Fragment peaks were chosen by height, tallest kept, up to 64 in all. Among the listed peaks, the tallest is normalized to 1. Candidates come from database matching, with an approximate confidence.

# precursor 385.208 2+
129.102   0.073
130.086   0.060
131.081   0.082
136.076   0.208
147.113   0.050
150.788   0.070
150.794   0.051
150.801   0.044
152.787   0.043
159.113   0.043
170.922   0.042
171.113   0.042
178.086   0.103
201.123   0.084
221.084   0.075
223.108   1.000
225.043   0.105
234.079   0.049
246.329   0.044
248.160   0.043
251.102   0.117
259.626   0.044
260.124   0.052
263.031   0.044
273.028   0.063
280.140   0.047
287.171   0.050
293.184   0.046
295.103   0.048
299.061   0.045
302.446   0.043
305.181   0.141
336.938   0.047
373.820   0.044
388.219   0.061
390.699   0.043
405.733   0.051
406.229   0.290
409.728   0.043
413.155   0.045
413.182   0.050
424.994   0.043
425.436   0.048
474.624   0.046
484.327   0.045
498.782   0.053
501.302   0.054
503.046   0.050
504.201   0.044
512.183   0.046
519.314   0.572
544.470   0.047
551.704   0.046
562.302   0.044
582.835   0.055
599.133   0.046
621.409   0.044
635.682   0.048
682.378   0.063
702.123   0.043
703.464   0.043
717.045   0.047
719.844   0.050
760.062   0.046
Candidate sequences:
- SLYTTGK: very strong
Modified residues: none; Formula: C34H56N8O12; Calculated monoisotopic mass: 768.4018 Da; Intensity explained: 20%; Cleavages seen: 5 of 6; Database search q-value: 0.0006; Protein match: Uncharacterized protein (CHLRE_02g145628v5, A0A2K3E3S9); Location: 43-49; Neutral mass: 768.401 Da; Residues whose order the peaks leave open: T5-G6
Annotated peaks:
- 147.11: y1
- 305.18: y3
- 406.23: y4
- 682.38: y6
- 201.12: b2
- 129.10: y1-H2O
- 130.09: y1-NH3
- 287.17: y3-H2O
- 388.22: y4-H2O
- 136.08: Imm-Y

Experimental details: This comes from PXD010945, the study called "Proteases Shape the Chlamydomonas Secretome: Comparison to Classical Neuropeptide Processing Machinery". Species sampled: Chlamydomonas reinhardtii. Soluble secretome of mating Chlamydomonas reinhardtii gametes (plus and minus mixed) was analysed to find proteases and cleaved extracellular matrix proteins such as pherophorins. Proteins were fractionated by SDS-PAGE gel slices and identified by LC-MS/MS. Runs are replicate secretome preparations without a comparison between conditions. Conditions of this sample: material: soluble secretome of mating gametes; extract: SDS-PAGE gel slice, tryptic digest. Enzyme used for proteolysis: trypsin. Spectra from Orbitrap Fusion.